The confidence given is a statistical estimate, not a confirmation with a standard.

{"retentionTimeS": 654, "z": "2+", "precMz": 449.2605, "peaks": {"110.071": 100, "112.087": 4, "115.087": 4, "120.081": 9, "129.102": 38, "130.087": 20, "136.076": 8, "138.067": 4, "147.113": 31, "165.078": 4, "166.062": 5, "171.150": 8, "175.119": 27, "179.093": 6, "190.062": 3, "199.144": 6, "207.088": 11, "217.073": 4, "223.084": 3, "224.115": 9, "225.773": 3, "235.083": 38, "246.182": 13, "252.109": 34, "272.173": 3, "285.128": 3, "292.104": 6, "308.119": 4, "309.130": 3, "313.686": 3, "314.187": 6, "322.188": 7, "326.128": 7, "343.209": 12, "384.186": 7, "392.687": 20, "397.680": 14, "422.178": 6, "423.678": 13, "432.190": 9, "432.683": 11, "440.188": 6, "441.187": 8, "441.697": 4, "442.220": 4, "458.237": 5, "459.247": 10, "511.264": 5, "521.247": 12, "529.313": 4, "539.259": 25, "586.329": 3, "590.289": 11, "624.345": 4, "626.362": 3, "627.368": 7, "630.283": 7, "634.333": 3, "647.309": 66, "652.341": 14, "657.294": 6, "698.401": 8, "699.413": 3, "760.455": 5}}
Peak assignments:
  147.11 y1
  246.18 y2
  760.46 y7
  252.11 b2
  440.19 b4
  539.26 b5
  652.34 b6
  129.10 y1-H2O
  130.09 y1-NH3
  235.08 b2-NH3
  422.18 b4-H2O
  521.25 b5-H2O
  634.33 b6-H2O
  224.12 a2
  511.26 a5
  624.35 a6
  110.07 immonium H
Call: HNSTVIVK, 99%
Mods: none | Precursor mass error: -1.7 ppm | Explained intensity: 48% | Bonds covered: 6 of 7 | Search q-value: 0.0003 | Protein: KOW domain-containing protein (CFC21_104658, A0A9R1MAB1) | Species: Triticum aestivum

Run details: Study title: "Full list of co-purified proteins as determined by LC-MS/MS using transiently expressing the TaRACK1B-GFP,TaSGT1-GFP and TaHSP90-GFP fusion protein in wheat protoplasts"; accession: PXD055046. The material is from Triticum aestivum. Sample details: material: protoplasts; genotype: transient expression of TaSGT1-GFP; treatment: bait TaSGT1-GFP; time: 16 h after transfection; extract: immunoprecipitation eluate. Digestion protease: trypsin. Dissociation method: HCD.